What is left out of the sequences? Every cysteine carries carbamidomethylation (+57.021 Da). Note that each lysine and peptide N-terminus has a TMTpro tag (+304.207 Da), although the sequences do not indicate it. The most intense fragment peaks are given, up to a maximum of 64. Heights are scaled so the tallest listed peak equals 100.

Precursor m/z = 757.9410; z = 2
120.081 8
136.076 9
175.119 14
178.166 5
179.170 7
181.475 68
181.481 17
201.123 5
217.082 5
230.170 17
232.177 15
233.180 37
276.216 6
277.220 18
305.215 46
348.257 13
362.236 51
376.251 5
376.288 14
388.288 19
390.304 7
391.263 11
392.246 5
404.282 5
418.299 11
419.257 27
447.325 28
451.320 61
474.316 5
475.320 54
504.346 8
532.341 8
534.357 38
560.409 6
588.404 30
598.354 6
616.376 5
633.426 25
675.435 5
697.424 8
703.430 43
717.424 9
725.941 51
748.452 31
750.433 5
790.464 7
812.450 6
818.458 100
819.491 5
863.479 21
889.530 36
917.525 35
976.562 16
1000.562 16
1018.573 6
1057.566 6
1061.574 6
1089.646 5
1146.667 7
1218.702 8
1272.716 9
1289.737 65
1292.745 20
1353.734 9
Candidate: GIIDDVM[Oxidation]K [99%]
Modifications: oxidation on M7
Formula: C54[13C]14H117N11[15N]4O20S
Monoisotopic mass: 1513.8671 Da
Precursor mass error: +0.2 ppm
Precursor neutral mass: 1513.867 Da
Labelled peaks:
| m/z | ion |
|---|---|
| 305.215 | intact tag |
| 362.236 | b1 |
| 447.325 | a2 |
| 451.320 | y1 |
| 475.320 | b2 |
| 534.357 | y2-CH4SO |
| 560.409 | a3 |
| 588.404 | b3 |
| 598.354 | y2 |
| 633.426 | y3-CH4SO |
| 675.435 | a4 |
| 697.424 | y3 |
| 703.430 | b4 |
| 725.941 | parent-CH4SO++ |
| 748.452 | y4-CH4SO |
| 790.464 | a5 |
| 812.450 | y4 |
| 818.458 | b5 |
| 863.479 | y5-CH4SO |
| 889.530 | a6 |
| 917.525 | b6 |
| 976.562 | y6-CH4SO |
| 1000.562 | b7-CH4SO |
| 1089.646 | y7-CH4SO |

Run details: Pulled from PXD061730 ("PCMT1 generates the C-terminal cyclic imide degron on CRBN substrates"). The study's record names Homo sapiens and Mus musculus. Urea lysis, reduction and alkylation, methanol-chloroform precipitation, Lys-C/trypsin digestion, TMTpro 16-plex labelling, high-pH reverse-phase fractionation into 20 pooled fractions, LC-MS/MS on an Orbitrap Eclipse. Recorded for this sample: run type: fraction series; material: hippocampus; tmt channels: wild type and Crbn knockout mice (4 each); fraction: 7. Proteins were digested with trypsin. Run on Orbitrap Eclipse, fragmented with HCD.